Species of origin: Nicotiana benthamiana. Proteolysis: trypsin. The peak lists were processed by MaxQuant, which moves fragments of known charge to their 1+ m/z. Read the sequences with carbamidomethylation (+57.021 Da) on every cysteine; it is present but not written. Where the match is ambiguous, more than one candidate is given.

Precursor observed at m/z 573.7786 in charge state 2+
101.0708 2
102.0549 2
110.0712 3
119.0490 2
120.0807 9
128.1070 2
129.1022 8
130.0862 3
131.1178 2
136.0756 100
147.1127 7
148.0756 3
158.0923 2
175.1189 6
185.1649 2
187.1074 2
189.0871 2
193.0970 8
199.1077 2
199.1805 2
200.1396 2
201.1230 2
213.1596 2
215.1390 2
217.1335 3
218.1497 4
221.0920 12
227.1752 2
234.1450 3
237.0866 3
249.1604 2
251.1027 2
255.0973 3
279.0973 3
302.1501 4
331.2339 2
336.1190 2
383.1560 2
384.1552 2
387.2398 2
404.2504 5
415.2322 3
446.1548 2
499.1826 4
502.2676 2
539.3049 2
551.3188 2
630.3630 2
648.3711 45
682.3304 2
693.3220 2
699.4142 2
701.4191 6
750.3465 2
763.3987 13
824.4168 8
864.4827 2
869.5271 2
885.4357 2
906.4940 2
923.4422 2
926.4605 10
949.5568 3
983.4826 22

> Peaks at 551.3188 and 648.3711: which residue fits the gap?
Measured gap 97.0523 versus residue mass 97.0528: a match to proline (P).

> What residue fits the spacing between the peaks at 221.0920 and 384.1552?
Observed difference: 163.0632. Matching residue: tyrosine (Y). Residue mass: 163.0633.

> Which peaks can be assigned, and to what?
147.11 (y1) | 234.15 (y2) | 404.25 (y4) | 551.32 (y5) | 648.37 (y6) | 763.40 (y7) | 926.46 (y8) | 983.48 (y9) | 221.09 (b2) | 384.16 (b3) | 499.18 (b4) | 129.10 (y1-H2O) | 130.09 (y1-NH3) | 630.36 (y6-H2O) | 193.10 (a2) | 201.12 (LS internal) | 251.10 (YD-CO internal) | 279.10 (YD internal) | 302.15 (PFG internal) | 336.12 (GYD internal) | 415.23 (PFGL internal) | 502.27 (PFGLS internal) | 120.08 (imm F) | 136.08 (imm Y)

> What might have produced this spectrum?
#1 YGYDPFGLSK	99%

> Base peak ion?
That peak, m/z 136.0756, is imm Y: the immonium ion of tyrosine.

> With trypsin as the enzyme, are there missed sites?
No.

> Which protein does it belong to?
Chlorophyll a-b binding protein, chloroplastic (LOC104230300, A0A1U7WVM1, Nicotiana sylvestris), residues 98 to 107 (not unique: other genes encoding it, 1).

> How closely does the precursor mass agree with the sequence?
Taking 573.7769 as the calculated m/z, the error equals +2.9 ppm.